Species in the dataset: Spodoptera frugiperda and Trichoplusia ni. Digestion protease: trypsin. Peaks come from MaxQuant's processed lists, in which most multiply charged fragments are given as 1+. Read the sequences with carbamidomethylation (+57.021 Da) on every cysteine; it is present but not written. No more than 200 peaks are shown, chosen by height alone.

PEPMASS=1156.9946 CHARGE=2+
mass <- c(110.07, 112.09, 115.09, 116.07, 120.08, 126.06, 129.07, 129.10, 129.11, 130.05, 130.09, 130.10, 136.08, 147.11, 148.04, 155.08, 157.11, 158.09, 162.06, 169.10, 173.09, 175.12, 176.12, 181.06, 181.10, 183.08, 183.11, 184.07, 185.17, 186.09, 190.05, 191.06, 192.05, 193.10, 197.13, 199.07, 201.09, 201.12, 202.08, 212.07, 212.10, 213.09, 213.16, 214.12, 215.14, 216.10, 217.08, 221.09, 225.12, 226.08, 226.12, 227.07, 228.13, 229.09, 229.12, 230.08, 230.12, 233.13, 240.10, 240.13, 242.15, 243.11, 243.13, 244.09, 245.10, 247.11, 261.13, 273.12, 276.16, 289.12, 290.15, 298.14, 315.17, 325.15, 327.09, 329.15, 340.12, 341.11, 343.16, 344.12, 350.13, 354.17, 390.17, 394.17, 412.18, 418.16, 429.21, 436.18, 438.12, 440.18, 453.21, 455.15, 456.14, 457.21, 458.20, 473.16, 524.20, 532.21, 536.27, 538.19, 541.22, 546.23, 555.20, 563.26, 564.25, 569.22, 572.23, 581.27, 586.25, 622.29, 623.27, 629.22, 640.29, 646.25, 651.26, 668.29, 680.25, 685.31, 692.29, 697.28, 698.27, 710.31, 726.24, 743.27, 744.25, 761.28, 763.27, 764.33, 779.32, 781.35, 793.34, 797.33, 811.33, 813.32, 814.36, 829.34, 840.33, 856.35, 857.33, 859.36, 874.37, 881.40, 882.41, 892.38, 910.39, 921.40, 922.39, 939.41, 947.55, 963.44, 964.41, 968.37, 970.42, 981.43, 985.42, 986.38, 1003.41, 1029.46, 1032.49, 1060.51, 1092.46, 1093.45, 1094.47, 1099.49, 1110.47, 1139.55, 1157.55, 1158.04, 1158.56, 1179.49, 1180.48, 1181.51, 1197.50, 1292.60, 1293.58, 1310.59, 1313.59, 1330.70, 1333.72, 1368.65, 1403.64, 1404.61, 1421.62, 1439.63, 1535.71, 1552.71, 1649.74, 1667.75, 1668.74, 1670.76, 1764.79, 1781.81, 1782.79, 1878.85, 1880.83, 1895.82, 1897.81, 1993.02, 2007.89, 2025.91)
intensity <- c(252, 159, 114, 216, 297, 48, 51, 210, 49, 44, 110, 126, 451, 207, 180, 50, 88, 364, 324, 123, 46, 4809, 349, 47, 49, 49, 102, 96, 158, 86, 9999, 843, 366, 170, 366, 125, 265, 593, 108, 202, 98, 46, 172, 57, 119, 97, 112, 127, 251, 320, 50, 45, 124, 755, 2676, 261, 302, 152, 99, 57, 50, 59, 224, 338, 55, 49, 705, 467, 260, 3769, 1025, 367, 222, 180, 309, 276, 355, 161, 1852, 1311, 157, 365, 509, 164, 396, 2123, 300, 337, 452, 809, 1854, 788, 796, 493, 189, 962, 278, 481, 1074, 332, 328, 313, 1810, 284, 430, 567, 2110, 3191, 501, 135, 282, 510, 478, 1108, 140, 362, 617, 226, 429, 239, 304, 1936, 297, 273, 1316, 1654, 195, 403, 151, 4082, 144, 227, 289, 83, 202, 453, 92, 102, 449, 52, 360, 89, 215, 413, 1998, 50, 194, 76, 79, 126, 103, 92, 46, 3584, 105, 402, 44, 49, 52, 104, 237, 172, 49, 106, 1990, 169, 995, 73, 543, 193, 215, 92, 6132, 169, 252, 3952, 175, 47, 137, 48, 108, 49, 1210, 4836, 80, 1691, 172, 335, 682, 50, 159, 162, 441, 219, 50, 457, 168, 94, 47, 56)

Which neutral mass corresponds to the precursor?
A neutral mass of 2311.975 Da follows from (m/z − 1.00728) × 2.

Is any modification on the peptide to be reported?
Yes. Modification entry: acetylation on the N-terminus and oxidation on M1.

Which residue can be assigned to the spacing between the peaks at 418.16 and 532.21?
The gap comes to 114.05. The residue that fits is asparagine (N), residue mass 114.04.

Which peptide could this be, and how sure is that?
{"[+42.0106]-M[+15.9949]VENNDIELSEAEAEQYDR": "secure, 99%"}

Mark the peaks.
  112.09 R-NH3 immonium
  129.11 R immonium
  136.08 Y immonium
  157.11 y_1-H2O
  158.09 y_1-NH3
  162.06 a_1
  173.09 int. EA-CO
  175.12 y_1
  176.12 y_1 isotope
  183.08 int. EA-H2O
  183.11 int. LS-H2O
  190.05 b_1
  191.06 b_1 isotope
  199.07 int. SE-H2O
  201.09 int. EA
  201.12 int. LS
  202.08 int. ND-CO
  215.14 int. IE-CO
  216.10 int. EN-CO
  217.08 int. SE
  225.12 b_2-CH4SO
  226.08 int. EN-H2O
  229.09 int. NN
  229.12 int. VE
  230.08 int. ND
  230.12 int. VE isotope
  243.13 int. IE
  244.09 int. EN
  245.10 int. EN isotope
  261.13 a_2
  273.12 y_2-NH3
  289.12 b_2
  325.15 int. VEN-H2O
  329.15 int. AEQ
  343.16 int. VEN
  344.12 int. NND
  354.17 b_3-CH4SO
  390.17 a_3
  418.16 b_3
  436.18 y_3-NH3
  453.21 y_3
  457.21 int. VENN
  473.16 int. ENND
  532.21 b_4
  563.26 y_4-H2O
  564.25 y_4-NH3
  581.27 y_4
  629.22 b_5-NH3
  646.25 b_5
  692.29 y_5-H2O
  697.28 b_6-CH4SO
  710.31 y_5
  743.27 b_6-H2O
  744.25 b_6-NH3
  761.28 b_6
  781.35 y_6
  856.35 b_7-H2O
  857.33 b_7-NH3
  874.37 b_7
  892.38 y_7-H2O
  910.39 y_7
  939.41 y_16-H2O 2+
  981.43 y_8
  986.38 b_8-NH3
  1092.46 y_9-H2O
  1093.45 y_9-NH3
  1110.47 y_9
  1179.49 y_10-H2O
  1180.48 y_10-NH3
  1197.50 y_10
  1310.59 y_11
  1421.62 y_12-H2O
  1439.63 y_12
  1552.71 y_13
  1649.74 y_14-H2O
  1667.75 y_14
  1895.82 y_16

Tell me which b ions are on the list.
b1, b2, b3, b4, b5, b6 and b7.

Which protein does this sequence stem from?
SUMO-activating enzyme subunit 1 (LOC118265833, A0A2H1WYD2, Spodoptera frugiperda), residues 1 to 19.

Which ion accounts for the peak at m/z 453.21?
You are looking at y_3 at m/z 453.21, which corresponds to the last 3 residues (YDR), charge 1+.

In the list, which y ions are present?
y1, y3, y4, y5, y6, y7, y8, y9, y10, y11, y12, y13, y14 and y16.